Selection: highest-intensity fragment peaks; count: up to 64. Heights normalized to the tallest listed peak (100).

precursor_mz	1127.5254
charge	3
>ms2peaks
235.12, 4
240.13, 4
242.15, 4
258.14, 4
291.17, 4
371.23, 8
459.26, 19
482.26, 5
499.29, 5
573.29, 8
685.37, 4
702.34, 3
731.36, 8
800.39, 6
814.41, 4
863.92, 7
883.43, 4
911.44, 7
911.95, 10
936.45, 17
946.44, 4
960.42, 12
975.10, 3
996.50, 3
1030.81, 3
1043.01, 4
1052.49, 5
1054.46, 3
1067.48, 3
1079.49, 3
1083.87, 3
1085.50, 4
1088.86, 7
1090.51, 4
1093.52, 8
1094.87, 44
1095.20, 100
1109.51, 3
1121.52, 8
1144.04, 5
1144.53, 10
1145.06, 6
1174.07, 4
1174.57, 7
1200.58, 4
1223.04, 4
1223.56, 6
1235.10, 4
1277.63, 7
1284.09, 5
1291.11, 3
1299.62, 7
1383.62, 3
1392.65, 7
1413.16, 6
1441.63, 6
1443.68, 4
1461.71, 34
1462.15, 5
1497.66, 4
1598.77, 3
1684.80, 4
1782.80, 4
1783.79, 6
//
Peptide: KEIQWES[Phospho]LTTSAAEGAHPSPLMPHENPASGK
Confidence: 0.98
Precursor mass error: -0.0 ppm
Intensity explained: 86%
Source protein: G-protein coupled receptor 143 (GPR143, P51810)
Position in protein: 325-355
Measured neutral mass: 3379.554 Da
Order not fixed by the main ion series: K1-E2, A12-E14, G15-A16, P18-S19, P20-L21, P23-H24, P27-A28, S29-K31
Fragment assignments: y3 (291.17); y5 (459.26); y6 (573.29); y7 (702.34); y9 (936.45); y10 (1067.48); y12 (1277.63); y14 (1461.71); y14++ (731.36); y15 (1598.77); y17++ (863.92); y21++ (1043.01); y22++ (1093.52); y23++ (1144.04); y24++ (1200.58); y25++ (1284.09); y27++ (1441.63); b2 (258.14); b3 (371.23); b4 (499.29); b5 (685.37); b6 (814.41); b11 (1383.62); b16 (1782.80); b17++ (960.42); b19++ (1052.49); b22++ (1223.04); y25-H3PO4++ (1235.10); y26-H3PO4++ (1299.62); y27-H3PO4++ (1392.65); b2-H2O (240.13); b4-NH3 (482.26); b7-H3PO4 (883.43); b8-H3PO4 (996.50); b16-H3PO4 (1684.80); b17-H3PO4++ (911.44); b22-H3PO4++ (1174.07); b24-H3PO4++ (1291.11); parent-H3PO4+++ (1094.87); parent-H2O+++ (1121.52); int. HP (235.12); int. IQ (242.15); b17-H3PO4++ M+1 (911.95); parent-H3PO4+++ M+1 (1095.20); y23++ M+1 (1144.53); b22-H3PO4++ M+1 (1174.57); b16 M+1 (1783.79)

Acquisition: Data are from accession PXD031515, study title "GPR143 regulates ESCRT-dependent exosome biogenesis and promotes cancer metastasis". The sample was prepared from Homo sapiens. MS used: Q Exactive.